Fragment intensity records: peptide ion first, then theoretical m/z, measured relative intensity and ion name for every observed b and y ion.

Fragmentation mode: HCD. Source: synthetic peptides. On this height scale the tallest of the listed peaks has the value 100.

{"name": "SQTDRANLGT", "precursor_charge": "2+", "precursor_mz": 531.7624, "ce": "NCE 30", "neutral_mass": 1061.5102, "ions": [[120.066, 56, "y1"], [177.087, 26, "y2"], [216.098, 60, "b2"], [290.171, 4, "y3"], [317.146, 5, "b3"], [387.180, 17, "b7²⁺"], [443.723, 10, "b8²⁺"], [472.233, 10, "b9²⁺"], [588.274, 7, "b5"], [631.352, 6, "y6"], [659.311, 7, "b6"], [746.379, 18, "y7"], [773.354, 65, "b7"], [847.427, 100, "y8"], [886.438, 44, "b8"], [943.459, 29, "b9"]]}

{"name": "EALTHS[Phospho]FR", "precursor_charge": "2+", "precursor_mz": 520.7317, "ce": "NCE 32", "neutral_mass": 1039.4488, "ions": [[175.119, 93, "y1"], [201.087, 100, "b2"], [313.626, 52, "y4²⁺"], [314.171, 17, "b3"], [322.187, 86, "y2"], [364.150, 59, "y5²⁺"], [415.219, 6, "b4"], [420.692, 36, "y6²⁺"], [456.210, 19, "y7²⁺"], [489.186, 33, "y3"], [552.278, 4, "b5"], [626.245, 15, "y4"], [727.292, 41, "y5"], [840.376, 11, "y6"], [911.414, 5, "y7"]]}

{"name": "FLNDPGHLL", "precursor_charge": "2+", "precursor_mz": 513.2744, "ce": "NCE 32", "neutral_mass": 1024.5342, "ions": [[245.186, 3, "y2"], [261.160, 23, "b2"], [375.203, 6, "b3"], [382.245, 13, "y3"], [391.185, 3, "b7²⁺"], [439.266, 5, "y4"], [490.230, 4, "b4"], [536.319, 100, "y5"], [651.346, 13, "y6"], [765.389, 37, "y7"], [781.363, 3, "b7"], [878.473, 11, "y8"]]}

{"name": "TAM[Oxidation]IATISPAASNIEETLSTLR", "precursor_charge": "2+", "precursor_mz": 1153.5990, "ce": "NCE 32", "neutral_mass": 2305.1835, "ions": [[173.092, 3, "b2"], [175.119, 8, "y1"], [288.203, 3, "y2"], [320.127, 44, "b3"], [389.251, 4, "y3"], [433.212, 28, "b4"], [476.283, 10, "y4"], [504.249, 18, "b5"], [589.367, 5, "y5"], [605.296, 12, "b6"], [690.414, 13, "y6"], [718.380, 4, "b7"], [751.396, 5, "y14²⁺"], [805.412, 3, "b8"], [819.457, 9, "y7"], [948.500, 8, "y8"], [1061.584, 5, "y9"], [1175.627, 6, "y10"], [1262.659, 15, "y11"], [1333.696, 9, "y12"], [1404.733, 7, "y13"], [1501.786, 100, "y14"], [1588.818, 98, "y15"], [1701.902, 18, "y16"], [1802.949, 22, "y17"], [1873.987, 9, "y18"], [1987.071, 2, "y19"]]}

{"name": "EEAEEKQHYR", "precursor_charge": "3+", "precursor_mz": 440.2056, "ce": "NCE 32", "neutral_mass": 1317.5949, "ions": [[175.119, 83, "y1"], [338.182, 40, "y2"], [366.201, 33, "y5²⁺"], [430.722, 50, "y6²⁺"], [475.241, 74, "y3"], [495.244, 29, "y7²⁺"], [530.762, 100, "y8²⁺"], [603.300, 45, "y4"], [731.395, 22, "y5"]]}

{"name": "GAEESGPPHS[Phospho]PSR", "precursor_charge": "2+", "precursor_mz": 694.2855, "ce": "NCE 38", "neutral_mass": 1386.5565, "ions": [[129.066, 46, "b2"], [175.119, 37, "y1"], [258.108, 34, "b3"], [359.204, 100, "y3"], [429.187, 52, "y7²⁺"], [457.698, 14, "y8²⁺"], [501.214, 16, "y9²⁺"], [857.367, 22, "y7"], [862.369, 12, "b9"], [914.388, 19, "y8"], [1001.420, 31, "y9"]]}

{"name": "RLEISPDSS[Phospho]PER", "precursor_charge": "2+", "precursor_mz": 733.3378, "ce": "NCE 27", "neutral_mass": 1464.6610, "ions": [[175.119, 20, "y1"], [399.235, 11, "b3"], [401.214, 100, "y3"], [512.319, 10, "b4"], [568.213, 4, "y4"], [599.351, 11, "b5"], [655.245, 34, "y5"], [811.431, 84, "b7"], [867.324, 11, "y7"], [898.463, 4, "b8"], [954.356, 5, "y8"], [1065.461, 4, "b9"], [1067.441, 4, "y9"], [1291.557, 8, "b11"]]}

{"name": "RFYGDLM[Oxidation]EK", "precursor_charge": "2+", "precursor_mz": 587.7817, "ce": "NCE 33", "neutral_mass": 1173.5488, "ions": [[147.113, 28, "y1"], [276.155, 14, "y2"], [304.177, 3, "b2"], [423.191, 6, "y3"], [450.208, 2, "b7²⁺"], [467.240, 3, "b3"], [524.262, 4, "b4"], [536.275, 12, "y4"], [639.289, 100, "b5"], [708.323, 1, "y6"], [752.373, 45, "b6"], [871.387, 2, "y7"], [899.408, 14, "b7"], [1028.451, 8, "b8"]]}

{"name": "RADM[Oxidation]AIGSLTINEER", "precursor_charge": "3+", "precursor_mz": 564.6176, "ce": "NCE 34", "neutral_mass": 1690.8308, "ions": [[175.119, 20, "y1"], [245.608, 19, "b4²⁺"], [281.126, 9, "b5²⁺"], [304.162, 23, "y2"], [330.669, 2, "y5²⁺"], [337.668, 8, "b6²⁺"], [343.172, 17, "b3"], [366.179, 7, "b7²⁺"], [409.695, 3, "b8²⁺"], [433.204, 10, "y3"], [490.208, 36, "b4"], [516.761, 7, "b10²⁺"], [547.247, 77, "y4"], [561.245, 100, "b5"], [660.331, 54, "y5"], [674.329, 27, "b6"], [675.340, 7, "y12²⁺"], [731.350, 25, "b7"], [761.379, 100, "y6"], [818.383, 34, "b8"], [874.463, 15, "y7"], [931.467, 11, "b9"], [961.495, 9, "y8"], [1018.516, 48, "y9"], [1032.514, 7, "b10"]]}

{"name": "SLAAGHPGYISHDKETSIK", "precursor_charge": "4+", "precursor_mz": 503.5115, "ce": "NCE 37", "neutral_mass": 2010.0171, "ions": [[147.113, 45, "y1"], [201.123, 50, "b2"], [260.197, 9, "y2"], [272.160, 4, "b3"], [347.229, 6, "y3"], [410.724, 1, "y7²⁺"], [448.277, 16, "y4"], [479.254, 8, "y8²⁺"], [484.253, 2, "b10²⁺"], [492.256, 4, "y13³⁺"], [522.770, 10, "y9²⁺"], [537.942, 6, "y14³⁺"], [577.319, 11, "y5"], [579.312, 4, "y10²⁺"], [580.629, 6, "y16³⁺"], [604.308, 9, "y17³⁺"], [660.843, 6, "y11²⁺"], [689.354, 21, "y12²⁺"], [705.414, 20, "y6"], [737.880, 100, "y13²⁺"], [806.410, 2, "y14²⁺"], [820.441, 22, "y7"], [854.416, 5, "b9"], [870.439, 4, "y16²⁺"], [957.500, 12, "y8"], [1044.532, 28, "y9"], [1157.616, 6, "y10"], [1320.679, 2, "y11"], [1377.701, 2, "y12"], [1474.754, 4, "y13"]]}

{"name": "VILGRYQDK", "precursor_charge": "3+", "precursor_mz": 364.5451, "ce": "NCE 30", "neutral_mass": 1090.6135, "ions": [[147.113, 40, "y1"], [213.160, 13, "b2"], [262.140, 17, "y2"], [383.696, 19, "y6²⁺"], [390.198, 2, "y3"], [440.238, 100, "y7²⁺"], [496.780, 21, "y8²⁺"], [553.262, 6, "y4"], [709.363, 2, "y5"], [766.384, 48, "y6"], [879.468, 26, "y7"]]}